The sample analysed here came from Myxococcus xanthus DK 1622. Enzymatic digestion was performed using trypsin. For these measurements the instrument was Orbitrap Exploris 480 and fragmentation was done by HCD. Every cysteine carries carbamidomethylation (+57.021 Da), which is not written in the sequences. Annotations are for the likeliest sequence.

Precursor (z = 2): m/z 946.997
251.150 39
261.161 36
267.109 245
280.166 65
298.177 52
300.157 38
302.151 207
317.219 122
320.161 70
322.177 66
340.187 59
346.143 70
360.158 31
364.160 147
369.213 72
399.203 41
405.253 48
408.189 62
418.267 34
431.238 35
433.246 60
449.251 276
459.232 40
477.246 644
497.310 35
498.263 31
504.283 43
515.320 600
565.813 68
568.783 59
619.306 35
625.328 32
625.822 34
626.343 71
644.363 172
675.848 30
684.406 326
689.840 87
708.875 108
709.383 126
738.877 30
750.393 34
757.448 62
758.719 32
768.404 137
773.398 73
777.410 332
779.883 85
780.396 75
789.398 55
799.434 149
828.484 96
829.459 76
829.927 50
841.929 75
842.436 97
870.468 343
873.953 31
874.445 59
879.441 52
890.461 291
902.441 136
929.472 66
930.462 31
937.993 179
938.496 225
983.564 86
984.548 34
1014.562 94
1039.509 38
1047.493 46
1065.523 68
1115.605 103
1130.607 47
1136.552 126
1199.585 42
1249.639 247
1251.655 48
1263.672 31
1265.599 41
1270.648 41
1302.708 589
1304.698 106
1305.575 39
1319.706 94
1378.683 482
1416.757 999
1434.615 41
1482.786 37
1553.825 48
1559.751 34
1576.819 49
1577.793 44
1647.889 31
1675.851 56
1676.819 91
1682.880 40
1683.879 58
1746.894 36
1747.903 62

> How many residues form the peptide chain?
Residues: 17.

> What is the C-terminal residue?
Lysine, K.

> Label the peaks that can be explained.
317.219,y3+ +VAK
418.267,y4+ +T
515.320,y5+ +P
644.363,y6+ +E
757.448,y7+ +I
828.484,y8+ +A
1014.562,y9+ +W
1115.605,y10+ +T
1319.706,y12+ +GF
1416.757,y13+ +P
708.875,y13++
1553.825,y14+ +H
777.410,y14++
1682.880,y15+ +E
841.929,y15++
890.461,y16++ +P
340.187,b3+ +LPE
477.246,b4+ +H
879.441,b8+
1065.523,b9+ +W
1136.552,b10+ +A
568.783,b10++
1249.639,b11+ +I
625.328,b11++
1378.683,b12+ +E
689.840,b12++
1675.851,b15+ +PTV
1746.894,b16+ +A
873.953,b16++
497.310,y5-H2O+
626.343,y6-H2O+
768.404,y14-H2O++
322.177,b3-H2O+
459.232,b4-H2O+
1047.493,b9-H2O+
779.883,b14-H2O++
449.251,a4+
937.993,prec-H2O++
938.496,prec-NH3++
267.109,int EH
280.166,int PTV-H2O
298.177,int PTV
302.151,int PGF
364.160,int PEH
369.213,int PTVA
709.383,y13++ isotope
842.436,y15++ isotope
1683.879,y15+ isotope
1747.903,b16+ isotope

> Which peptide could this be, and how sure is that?
* LPEHPGFTWAIEPTVAK - 0.99

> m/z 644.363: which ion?
For m/z 644.363, the assignment is y6+: the last 6 residues (EPTVAK), charge 1+.

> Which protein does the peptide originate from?
Uncharacterized protein (MXAN_4211, Q1D4N7), residues 384 to 400.

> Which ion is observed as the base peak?
m/z 1416.757: y13+, the last 13 residues (PGFTWAIEPTVAK), charge 1+.

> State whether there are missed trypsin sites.
No.